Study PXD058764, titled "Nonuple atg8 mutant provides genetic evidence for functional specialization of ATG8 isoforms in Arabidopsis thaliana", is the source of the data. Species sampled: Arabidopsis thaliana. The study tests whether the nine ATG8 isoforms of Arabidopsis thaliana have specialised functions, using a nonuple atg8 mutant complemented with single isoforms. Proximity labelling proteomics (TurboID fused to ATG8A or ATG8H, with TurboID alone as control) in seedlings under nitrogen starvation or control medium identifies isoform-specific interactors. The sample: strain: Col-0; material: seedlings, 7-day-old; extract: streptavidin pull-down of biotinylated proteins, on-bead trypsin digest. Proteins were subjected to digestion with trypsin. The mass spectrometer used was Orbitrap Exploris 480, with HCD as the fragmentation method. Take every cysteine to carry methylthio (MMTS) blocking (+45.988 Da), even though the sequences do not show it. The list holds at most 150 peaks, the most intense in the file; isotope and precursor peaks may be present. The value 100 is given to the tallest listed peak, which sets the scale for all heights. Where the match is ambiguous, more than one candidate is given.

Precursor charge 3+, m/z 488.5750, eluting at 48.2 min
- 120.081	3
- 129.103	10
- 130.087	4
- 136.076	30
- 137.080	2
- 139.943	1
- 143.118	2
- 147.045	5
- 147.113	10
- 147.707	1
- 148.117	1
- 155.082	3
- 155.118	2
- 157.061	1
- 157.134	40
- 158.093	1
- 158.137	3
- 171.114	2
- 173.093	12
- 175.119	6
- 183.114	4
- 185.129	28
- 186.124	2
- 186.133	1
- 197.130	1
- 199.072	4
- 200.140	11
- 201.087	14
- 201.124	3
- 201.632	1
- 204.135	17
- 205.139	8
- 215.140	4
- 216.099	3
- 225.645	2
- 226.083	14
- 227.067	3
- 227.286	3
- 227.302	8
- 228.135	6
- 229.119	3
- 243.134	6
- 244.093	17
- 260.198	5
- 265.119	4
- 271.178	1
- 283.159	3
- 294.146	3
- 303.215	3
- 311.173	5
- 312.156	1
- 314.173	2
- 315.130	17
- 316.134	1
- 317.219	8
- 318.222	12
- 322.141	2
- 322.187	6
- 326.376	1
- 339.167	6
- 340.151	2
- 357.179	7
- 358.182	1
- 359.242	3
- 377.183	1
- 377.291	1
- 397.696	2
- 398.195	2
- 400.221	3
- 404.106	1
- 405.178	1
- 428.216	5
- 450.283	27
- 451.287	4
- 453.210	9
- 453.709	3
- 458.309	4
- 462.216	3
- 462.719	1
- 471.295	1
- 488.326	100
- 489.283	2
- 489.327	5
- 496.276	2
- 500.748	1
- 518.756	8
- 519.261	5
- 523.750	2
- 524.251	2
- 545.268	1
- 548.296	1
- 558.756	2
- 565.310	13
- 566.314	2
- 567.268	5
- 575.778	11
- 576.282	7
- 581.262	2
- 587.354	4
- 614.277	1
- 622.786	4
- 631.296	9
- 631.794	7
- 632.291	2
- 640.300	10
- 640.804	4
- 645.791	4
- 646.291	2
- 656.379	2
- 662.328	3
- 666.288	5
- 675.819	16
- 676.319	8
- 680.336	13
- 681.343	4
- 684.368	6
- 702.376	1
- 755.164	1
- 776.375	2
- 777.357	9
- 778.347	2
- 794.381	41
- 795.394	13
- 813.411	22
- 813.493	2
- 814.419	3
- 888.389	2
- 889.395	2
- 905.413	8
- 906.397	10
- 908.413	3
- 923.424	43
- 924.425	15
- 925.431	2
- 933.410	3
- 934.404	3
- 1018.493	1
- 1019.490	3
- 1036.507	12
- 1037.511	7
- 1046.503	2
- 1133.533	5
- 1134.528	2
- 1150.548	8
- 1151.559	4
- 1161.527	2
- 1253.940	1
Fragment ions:
147.113 y1 +K
303.215 y2 +R
450.283 y3 +F
225.645 y3 2+
565.310 y4 +D
283.159 y4 2+
680.336 y5 +D
794.381 y6 +N
397.696 y6 2+
923.424 y7 +E
462.216 y7 2+
1036.507 y8 +L
518.756 y8 2+
1150.548 y9 +N
575.778 y9 2+
640.300 y10 2+ +E
675.819 y11 2+ +A
185.129 b2 +LA
314.173 b3 +E
428.216 b4 +N
129.103 y1-H2O
130.087 y1-NH3
662.328 y5-H2O
776.375 y6-H2O
777.357 y6-NH3
905.413 y7-H2O
906.397 y7-NH3
453.210 y7-H2O 2+
1018.493 y8-H2O
1019.490 y8-NH3
1133.533 y9-NH3
567.268 y9-NH3 2+
631.296 y10-H2O 2+
157.134 a2
400.221 a4
173.093 int. AE-CO
200.140 int. NL-CO
201.087 int. AE
215.140 int. LE-CO
216.099 int. EN-CO
226.083 int. EN-H2O
228.135 int. NL
243.134 int. LE
244.093 int. EN
315.130 int. AEN
339.167 int. ENL-H2O
357.179 int. ENL
120.081 F immonium
148.117 y1 isotope
158.137 a2 isotope
186.133 b2 isotope
316.134 int. AEN isotope
358.182 int. ENL isotope
451.287 y3 isotope
453.709 y7-H2O 2+ isotope
462.719 y7 2+ isotope
519.261 y8 2+ isotope
566.314 y4 isotope
576.282 y9 2+ isotope
631.794 y10-H2O 2+ isotope
632.291 y10-H2O 2+ 2nd isotope
640.804 y10 2+ isotope
676.319 y11 2+ isotope
681.343 y5 isotope
924.425 y7 isotope
925.431 y7 2nd isotope
1037.511 y8 isotope
1134.528 y9-NH3 isotope
1151.559 y9 isotope
Plausible peptides:
1. LAENLENDDFRK - very strong
PTMs: none | Theoretical neutral mass: 1462.7052 Da | Mass error: -1.4 ppm | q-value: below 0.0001